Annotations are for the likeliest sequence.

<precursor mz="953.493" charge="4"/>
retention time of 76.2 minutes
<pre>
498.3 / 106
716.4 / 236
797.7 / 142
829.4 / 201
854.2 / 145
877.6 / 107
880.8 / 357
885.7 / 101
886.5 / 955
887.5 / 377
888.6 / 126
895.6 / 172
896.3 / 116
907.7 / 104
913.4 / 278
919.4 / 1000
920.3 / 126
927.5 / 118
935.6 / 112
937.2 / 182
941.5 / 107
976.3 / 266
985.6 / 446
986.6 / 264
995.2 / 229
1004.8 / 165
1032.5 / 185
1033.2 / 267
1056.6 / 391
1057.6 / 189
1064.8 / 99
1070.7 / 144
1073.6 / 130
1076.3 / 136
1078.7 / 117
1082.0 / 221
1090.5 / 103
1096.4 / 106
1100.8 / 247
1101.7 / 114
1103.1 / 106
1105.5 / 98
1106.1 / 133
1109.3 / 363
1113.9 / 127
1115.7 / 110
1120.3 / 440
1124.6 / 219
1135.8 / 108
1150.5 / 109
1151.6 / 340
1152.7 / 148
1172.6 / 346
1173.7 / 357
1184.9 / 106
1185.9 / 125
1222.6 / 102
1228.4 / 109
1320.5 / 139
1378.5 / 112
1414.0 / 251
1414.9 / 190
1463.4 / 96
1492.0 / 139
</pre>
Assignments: y4 498.3 | y6 716.4 | y7 829.4 | y24+++ 880.8 | y8 886.5 | y8 13C 887.5 | b10-NH3 927.5 | y9 985.6 | y9 13C 986.6 | y10 1056.6 | y10 13C 1057.6 | b11 1073.6 | y20++ 1100.8 | b12 1172.6 | y24++ 1320.5 | b26++ 1378.5 | b27++ 1414.0 | b28++ 1463.4 | b29++ 1492.0
Call: GIANVATGFLEVPQTIGQEWKESNNAAVGIFAGFFK
P(correct): 90%
Monoisotopic mass: 3809.9417 Da
Intensity explained: 38%
Precursor neutral mass: 3809.943 Da
Order taken from the database: G1-E11, P13-I16, G17-A26, F31-A32, G33-K36

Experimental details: Conditions of this sample: run type: fraction series; organism: Methanosaeta and Candidatus Velamenicoccus archaeovorus (enrichment culture); material: cells; medium: methanogenic medium with limonene as carbon source; fraction: gel slice 10. The peptides come from proteins digested with trypsin. Acquisition: CID on LTQ Orbitrap Velos. Fragments were measured at unit resolution, so match them within 0.5 m/z.